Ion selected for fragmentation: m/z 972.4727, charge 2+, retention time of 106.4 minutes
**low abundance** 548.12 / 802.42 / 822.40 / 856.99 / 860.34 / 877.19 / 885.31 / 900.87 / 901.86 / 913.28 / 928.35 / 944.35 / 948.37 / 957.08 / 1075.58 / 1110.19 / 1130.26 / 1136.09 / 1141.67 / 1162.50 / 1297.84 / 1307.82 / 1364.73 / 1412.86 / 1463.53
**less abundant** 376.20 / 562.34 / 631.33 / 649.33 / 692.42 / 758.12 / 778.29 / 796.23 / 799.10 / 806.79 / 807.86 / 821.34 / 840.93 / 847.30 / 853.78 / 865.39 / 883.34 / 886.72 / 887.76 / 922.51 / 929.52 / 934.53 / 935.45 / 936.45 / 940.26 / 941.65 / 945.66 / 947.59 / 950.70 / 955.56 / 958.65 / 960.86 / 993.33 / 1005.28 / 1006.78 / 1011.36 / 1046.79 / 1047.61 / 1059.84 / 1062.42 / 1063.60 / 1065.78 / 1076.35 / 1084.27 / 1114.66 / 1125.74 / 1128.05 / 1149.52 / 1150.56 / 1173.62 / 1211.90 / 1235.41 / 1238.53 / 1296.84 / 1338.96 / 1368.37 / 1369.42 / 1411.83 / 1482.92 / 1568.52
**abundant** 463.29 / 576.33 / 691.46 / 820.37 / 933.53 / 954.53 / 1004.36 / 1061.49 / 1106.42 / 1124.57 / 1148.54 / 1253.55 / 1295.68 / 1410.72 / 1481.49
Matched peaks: 376.20 (y(1) +K(+229.16)) | 463.29 (y(2) +S) | 576.33 (y(3) +I) | 691.46 (y(4) +D) | 820.37 (y(5) +E) | 933.53 (y(6) +L) | 1004.36 (y(7) +A) | 1061.49 (y(8) +G) | 1148.54 (y(9) +S) | 1295.68 (y(10) +F) | 1410.72 (y(11) +D) | 649.33 (b(5)) | 796.23 (b(6) +F) | 883.34 (b(7) +S) | 940.26 (b(8) +G) | 1011.36 (b(9) +A) | 1124.57 (b(10) +L) | 1253.55 (b(11) +E) | 1368.37 (b(12) +D) | 1481.49 (b(13) +I) | 1568.52 (b(14) +S) | 802.42 (y(5)-H2O) | 778.29 (b(6)-H2O) | 993.33 (b(9)-H2O) | 1106.42 (b(10)-H2O) | 1235.41 (b(11)-H2O) | 1463.53 (b(13)-H2O) | 692.42 (y(4) iso1) | 821.34 (y(5) iso1) | 934.53 (y(6) iso1) | 1005.28 (y(7) iso1) | 1062.42 (y(8) iso1) | 1125.74 (b(10) iso1) | 1149.52 (y(9) iso1) | 1296.84 (y(10) iso1) | 1369.42 (b(12) iso1) | 1411.83 (y(11) iso1)
Proposed peptide: TC(+125.05)GFDFSGALEDISK(+229.16) - very strong, 99%
Mods: N-ethylmaleimide on C2 and a TMT 6/10/11-plex tag on K15
Formula: C83[13C]4H131N18[15N]O29S
Calculated monoisotopic mass: 1942.9185 Da
Intensity explained: 60%
Bonds covered: 11 of 14
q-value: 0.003
Taxon: Mus musculus
Observed mass: 1942.931 Da

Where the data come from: Origin (species): Mus musculus. The sample was digested using trypsin. Fragmentation: CID; instrument: LTQ Orbitrap Velos. The fragment scans are low resolution (about ±0.5 m/z).